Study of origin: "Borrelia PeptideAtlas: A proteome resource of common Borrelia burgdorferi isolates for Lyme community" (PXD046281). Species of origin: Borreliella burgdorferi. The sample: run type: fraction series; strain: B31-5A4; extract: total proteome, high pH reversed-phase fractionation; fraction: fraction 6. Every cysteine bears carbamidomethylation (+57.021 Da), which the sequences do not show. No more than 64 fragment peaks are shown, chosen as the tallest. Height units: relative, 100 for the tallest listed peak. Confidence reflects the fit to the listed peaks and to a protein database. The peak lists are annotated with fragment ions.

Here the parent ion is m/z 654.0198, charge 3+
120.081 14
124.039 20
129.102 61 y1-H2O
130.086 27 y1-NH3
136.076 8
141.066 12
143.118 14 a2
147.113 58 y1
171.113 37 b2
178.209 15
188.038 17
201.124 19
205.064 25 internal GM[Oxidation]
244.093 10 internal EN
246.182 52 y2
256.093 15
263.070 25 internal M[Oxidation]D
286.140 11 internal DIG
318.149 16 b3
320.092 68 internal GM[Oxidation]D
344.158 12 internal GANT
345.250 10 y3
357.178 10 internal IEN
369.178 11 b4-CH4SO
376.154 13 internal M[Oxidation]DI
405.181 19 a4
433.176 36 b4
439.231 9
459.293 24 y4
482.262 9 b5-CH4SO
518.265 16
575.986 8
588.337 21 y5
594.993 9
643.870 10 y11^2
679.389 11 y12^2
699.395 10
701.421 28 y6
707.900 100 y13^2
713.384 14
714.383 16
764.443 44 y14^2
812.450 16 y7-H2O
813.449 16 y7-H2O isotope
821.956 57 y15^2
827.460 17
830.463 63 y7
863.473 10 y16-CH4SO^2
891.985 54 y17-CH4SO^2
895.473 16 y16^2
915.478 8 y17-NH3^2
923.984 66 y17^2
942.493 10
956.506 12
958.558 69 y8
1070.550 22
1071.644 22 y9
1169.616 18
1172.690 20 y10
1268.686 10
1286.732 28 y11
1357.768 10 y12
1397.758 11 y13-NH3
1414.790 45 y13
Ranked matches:
* IGM[Oxidation]DIGANTLKEIENVVK [0.99]
PTMs: oxidation on M3 | Monoisotopic mass: 1959.0347 Da | Matched intensity: 81% | Cleavages seen: 17 of 17